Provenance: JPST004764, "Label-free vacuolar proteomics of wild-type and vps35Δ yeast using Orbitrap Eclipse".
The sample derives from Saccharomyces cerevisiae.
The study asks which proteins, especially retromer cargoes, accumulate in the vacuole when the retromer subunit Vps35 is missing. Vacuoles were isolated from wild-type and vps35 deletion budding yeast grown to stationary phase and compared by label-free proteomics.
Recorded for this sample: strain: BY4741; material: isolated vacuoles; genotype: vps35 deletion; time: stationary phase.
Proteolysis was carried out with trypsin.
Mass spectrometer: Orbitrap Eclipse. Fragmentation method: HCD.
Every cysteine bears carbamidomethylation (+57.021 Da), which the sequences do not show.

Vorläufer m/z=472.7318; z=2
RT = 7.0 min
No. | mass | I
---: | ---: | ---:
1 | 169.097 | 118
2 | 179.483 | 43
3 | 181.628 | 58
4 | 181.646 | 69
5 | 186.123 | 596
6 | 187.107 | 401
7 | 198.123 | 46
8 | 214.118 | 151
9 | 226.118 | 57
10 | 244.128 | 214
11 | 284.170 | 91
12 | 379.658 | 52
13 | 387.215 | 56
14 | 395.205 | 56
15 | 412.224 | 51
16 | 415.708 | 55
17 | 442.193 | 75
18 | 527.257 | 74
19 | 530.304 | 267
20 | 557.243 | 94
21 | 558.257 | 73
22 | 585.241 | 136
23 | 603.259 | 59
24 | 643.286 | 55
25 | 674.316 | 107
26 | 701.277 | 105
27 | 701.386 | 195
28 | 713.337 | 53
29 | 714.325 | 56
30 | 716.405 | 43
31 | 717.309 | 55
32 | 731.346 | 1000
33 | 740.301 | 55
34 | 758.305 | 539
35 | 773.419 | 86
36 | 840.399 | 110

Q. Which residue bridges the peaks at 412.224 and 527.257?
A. The gap equals 115.033 and corresponds to aspartate (D), which has a residue mass of 115.027.

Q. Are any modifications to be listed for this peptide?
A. Nope.

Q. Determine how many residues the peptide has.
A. It has 8 residues.

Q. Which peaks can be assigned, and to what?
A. 186.12 a2+, 214.12 b2+, 284.17 y2+, 395.21 y3-NH3+, 412.22 y3+, 415.71 y7++, 527.26 y4+, 643.29 b6-H2O+, 674.32 y5+, 713.34 y6-H2O+, 714.33 y6-NH3+, 731.35 y6+

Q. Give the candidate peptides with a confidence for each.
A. NVGFDQHK 99%

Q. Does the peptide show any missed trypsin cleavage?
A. No site was missed.